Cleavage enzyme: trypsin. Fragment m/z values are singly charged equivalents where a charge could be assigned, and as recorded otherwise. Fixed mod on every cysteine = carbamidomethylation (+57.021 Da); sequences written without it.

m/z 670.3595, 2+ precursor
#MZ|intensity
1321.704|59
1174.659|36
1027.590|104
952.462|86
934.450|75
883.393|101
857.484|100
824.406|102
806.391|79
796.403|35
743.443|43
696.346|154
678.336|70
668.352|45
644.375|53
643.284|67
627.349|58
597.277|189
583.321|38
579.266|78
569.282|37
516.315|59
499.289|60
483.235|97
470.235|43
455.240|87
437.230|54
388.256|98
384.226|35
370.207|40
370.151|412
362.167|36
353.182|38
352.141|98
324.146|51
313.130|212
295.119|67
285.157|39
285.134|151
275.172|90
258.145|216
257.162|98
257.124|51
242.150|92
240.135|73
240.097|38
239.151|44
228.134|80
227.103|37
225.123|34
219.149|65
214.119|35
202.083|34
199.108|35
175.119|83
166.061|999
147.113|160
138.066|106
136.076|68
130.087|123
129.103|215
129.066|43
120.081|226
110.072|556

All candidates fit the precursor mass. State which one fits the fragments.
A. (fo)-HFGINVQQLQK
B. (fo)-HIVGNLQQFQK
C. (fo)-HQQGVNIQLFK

A - (fo)-HFGINVQQLQK. The counts of b and y ions that match are 17 for A, 4 for B and 3 for C.

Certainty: 0.90
Peak assignments: 110.072 [H immonium], 120.081 [F immonium], 129.103 [y1-H2O], 130.087 [y1-NH3], 138.066 [a1], 147.113 [y1], 166.061 [b1], 214.119 [NV internal], 228.134 [IN internal], 242.150 [QL internal], 257.124 [QQ internal], 257.162 [y2-H2O], 258.145 [y2-NH3], 275.172 [y2], 285.134 [a2], 285.157 [GIN internal], 295.119 [b2-H2O], 313.130 [b2], 352.141 [b3-H2O], 370.151 [b3], 370.207 [QQL internal], 384.226 [GINV internal], 388.256 [y3], 455.240 [a4], 470.235 [NVQQ internal], 483.235 [b4], 499.289 [y4-NH3], 516.315 [y4], 569.282 [a5], 579.266 [b5-H2O], 597.277 [b5], 627.349 [y5-NH3], 644.375 [y5], 668.352 [a6], 678.336 [b6-H2O], 696.346 [b6], 743.443 [y6], 806.391 [b7-H2O], 824.406 [b7], 857.484 [y7], 934.450 [b8-H2O], 952.462 [b8], 1027.590 [y9], 1174.659 [y10]